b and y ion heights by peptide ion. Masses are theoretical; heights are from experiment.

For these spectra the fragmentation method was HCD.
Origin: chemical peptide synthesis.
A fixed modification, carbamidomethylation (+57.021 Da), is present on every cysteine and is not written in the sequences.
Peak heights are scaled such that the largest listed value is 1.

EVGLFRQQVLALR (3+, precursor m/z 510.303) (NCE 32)
175.119	0.07 [y1],
229.118	0.03 [b2],
236.666	0.01 [y4^2],
288.203	0.02 [y2],
359.240	0.09 [y3],
472.324	0.25 [y4],
492.309	0.12 [y8^2],
565.843	0.56 [y9^2],
571.393	0.09 [y5],
622.385	0.06 [y10^2],
650.896	1.00 [y11^2],
699.451	0.03 [y6],
700.430	0.04 [y12^2],
827.510	0.03 [y7]

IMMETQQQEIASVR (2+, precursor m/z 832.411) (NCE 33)
175.119	0.40 [y1],
245.132	1.00 [b2],
274.187	0.14 [y2],
361.219	0.47 [y3],
376.172	0.14 [b3],
432.257	0.67 [y4],
505.215	0.08 [b4],
545.341	0.38 [y5],
580.307	0.02 [y10^2],
606.263	0.03 [b5],
674.383	0.37 [y6],
734.321	0.03 [b6],
802.442	0.54 [y7],
862.380	0.02 [b7],
930.500	0.57 [y8],
990.438	0.01 [b8],
1058.559	0.41 [y9],
1119.481	0.02 [b9],
1159.607	0.58 [y10],
1288.649	0.32 [y11],
1419.690	0.33 [y12],
1550.730	0.03 [y13]

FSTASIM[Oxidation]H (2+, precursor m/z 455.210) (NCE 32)
156.077	0.90 [y1],
235.108	0.36 [b2],
303.112	1.00 [y2],
336.155	0.04 [b3],
416.196	0.26 [y3],
503.228	0.70 [y4],
574.265	0.52 [y5],
675.313	0.44 [y6],
762.345	0.37 [y7]

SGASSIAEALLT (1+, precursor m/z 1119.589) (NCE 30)
216.098	0.12 [b3],
303.130	0.12 [b4],
390.162	0.20 [b5],
503.246	0.24 [b6],
574.283	0.29 [b7],
703.326	0.44 [b8],
774.363	1.00 [b9],
887.447	0.41 [b10]

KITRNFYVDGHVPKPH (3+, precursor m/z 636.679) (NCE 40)
156.077	0.58 [y1],
253.130	1.00 [y2],
357.706	0.02 [y6^2],
380.727	0.02 [b6^2],
462.259	0.02 [b7^2],
478.277	0.23 [y4],
499.335	0.02 [b4],
569.306	0.02 [b9^2],
577.346	0.06 [y5],
613.378	0.02 [b5],
666.346	0.03 [b11^2],
760.446	0.04 [b6],
771.426	0.02 [y7],
886.453	0.01 [y8],
923.510	0.05 [b7],
1022.578	0.03 [b8],
1137.605	0.09 [b9],
1194.627	0.12 [b10]